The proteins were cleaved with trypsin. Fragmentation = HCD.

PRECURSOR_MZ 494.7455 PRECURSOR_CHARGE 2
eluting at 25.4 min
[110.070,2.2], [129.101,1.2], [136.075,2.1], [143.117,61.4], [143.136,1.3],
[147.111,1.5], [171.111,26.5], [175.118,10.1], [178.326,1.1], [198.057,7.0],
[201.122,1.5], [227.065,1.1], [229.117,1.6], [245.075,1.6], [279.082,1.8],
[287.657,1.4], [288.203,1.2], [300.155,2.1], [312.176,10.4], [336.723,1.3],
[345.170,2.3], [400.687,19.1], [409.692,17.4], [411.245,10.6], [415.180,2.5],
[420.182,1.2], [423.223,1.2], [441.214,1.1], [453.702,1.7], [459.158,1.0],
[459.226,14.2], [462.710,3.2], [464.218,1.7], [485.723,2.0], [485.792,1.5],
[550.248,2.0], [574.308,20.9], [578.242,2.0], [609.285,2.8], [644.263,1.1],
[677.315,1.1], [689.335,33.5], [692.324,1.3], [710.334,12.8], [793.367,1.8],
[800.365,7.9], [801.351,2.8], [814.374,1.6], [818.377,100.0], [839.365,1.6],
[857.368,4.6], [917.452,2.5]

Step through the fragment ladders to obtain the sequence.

The precursor at m/z 494.7455, charge 2+, has a neutral mass of 987.476 Da.

y ions read from the C-terminal end; the starting point is water plus a proton (19.018):
y1 175.118: +156.100 = R
y2 312.176: +137.058 = H
y3 411.245: +99.069 = V
y4 574.308: +163.063 = Y
y5 689.335: +115.027 = D
y6 818.377: +129.042 = E
y7 917.452: +99.075 = V
From the last y ion to the whole peptide (MH+): 71.03 = A

With a proton (1.007) as the starting point, the b ladder from the N-terminus reads:
b2 171.111: +170.104 = tentatively A + V, or G + L/I, order unknown
b3 300.155: +129.044 = E
b4 415.180: +115.025 = D
b5 578.242: +163.062 = Y
b6 677.315: +99.073 = V
b7 814.374: +137.059 = H
Gap between the last b ion and the whole peptide (MH+, less water): 156.10 = R

The peptide AVEDYVHR is the match, with a theoretical mass of 987.477 Da.

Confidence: 0.99
Fragment assignments:
* 818.377 = y6
* 143.117 = a2
* 689.335 = y5
* 171.111 = b2
* 574.308 = y4
* 400.687 = y6-H2O^2+
* 409.692 = y6^2+
* 459.226 = y7^2+
* 411.245 = y3
* 312.176 = y2
* 175.118 = y1
* 800.365 = y6-H2O
* 801.351 = y6-NH3
* 917.452 = y7
* 415.180 = b4
* 345.170 = y5^2+
* 110.070 = H immonium
* 136.075 = Y immonium
* 300.155 = b3
* 578.242 = b5
* 550.248 = a5
* 245.075 = int ED
* 229.117 = int VE
* 814.374 = b7
* 201.122 = int VE-CO
* 287.657 = y4^2+
* 227.065 = int ED-H2O
* 677.315 = b6
Further peaks fit a co-eluting peptide: MM(ox)TGEFEK [z=2] - y1 147.111, b2 279.082, y3 423.223, y5 609.285, y6 710.334, y7 857.368